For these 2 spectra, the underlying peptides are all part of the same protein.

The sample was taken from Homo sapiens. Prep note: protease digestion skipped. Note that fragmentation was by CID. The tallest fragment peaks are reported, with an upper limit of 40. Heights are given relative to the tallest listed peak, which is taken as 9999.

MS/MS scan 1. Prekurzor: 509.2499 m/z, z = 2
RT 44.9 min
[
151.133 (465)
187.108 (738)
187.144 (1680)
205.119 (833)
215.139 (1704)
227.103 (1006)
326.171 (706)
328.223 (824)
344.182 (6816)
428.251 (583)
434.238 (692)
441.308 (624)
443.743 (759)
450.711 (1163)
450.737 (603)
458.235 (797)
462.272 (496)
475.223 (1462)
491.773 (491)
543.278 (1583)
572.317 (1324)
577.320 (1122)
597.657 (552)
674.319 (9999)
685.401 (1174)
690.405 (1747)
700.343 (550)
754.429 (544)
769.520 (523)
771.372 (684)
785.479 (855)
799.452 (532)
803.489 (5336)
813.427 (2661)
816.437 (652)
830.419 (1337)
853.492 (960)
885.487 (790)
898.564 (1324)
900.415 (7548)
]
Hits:
1. KLDADMPEV - 99%
Ions assigned:
| m/z | ion |
|---|---|
| 227.103 | PE internal |
| 326.171 | y3-18 |
| 344.182 | y3 |
| 428.251 | b4 |
| 450.711 | b8(2+) |
| 475.223 | y4 |
| 543.278 | b5 |
| 674.319 | b6 |
| 771.372 | b7 |
| 900.415 | b8 |
Likely interfering peptide: TLLIKTVET, 2+, precursor 509.31. Ions: b2 215.139, b3 328.223, b4 441.308, y5 577.320, y6 690.405, b7 769.520, y7 803.489, b8 898.564

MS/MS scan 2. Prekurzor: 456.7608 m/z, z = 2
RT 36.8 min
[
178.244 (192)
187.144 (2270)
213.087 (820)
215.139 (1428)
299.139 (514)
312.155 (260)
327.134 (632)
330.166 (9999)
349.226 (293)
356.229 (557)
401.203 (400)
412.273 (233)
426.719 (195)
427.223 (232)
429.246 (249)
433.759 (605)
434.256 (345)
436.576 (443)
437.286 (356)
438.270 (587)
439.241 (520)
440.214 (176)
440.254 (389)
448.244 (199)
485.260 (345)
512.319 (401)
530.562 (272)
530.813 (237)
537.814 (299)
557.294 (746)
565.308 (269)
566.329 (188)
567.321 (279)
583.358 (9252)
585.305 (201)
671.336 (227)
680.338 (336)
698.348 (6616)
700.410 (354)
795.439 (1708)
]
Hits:
1. KLNVGAPDV - 99%
Ions assigned:
| m/z | ion |
|---|---|
| 213.087 | PD internal |
| 312.155 | y3-18 |
| 330.166 | y3 |
| 356.229 | b3 |
| 401.203 | y4 |
| 437.286 | b4-18 |
| 438.270 | b4-17 |
| 440.214 | y5-18 |
| 448.244 | precursor-17(2+) |
| 512.319 | b5 |
| 557.294 | y6 |
| 566.329 | b6-17 |
| 583.358 | b6 |
| 671.336 | y7 |
| 795.439 | b8 |

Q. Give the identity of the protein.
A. Neuroblast differentiation-associated protein AHNAK (AHNAK, Q09666).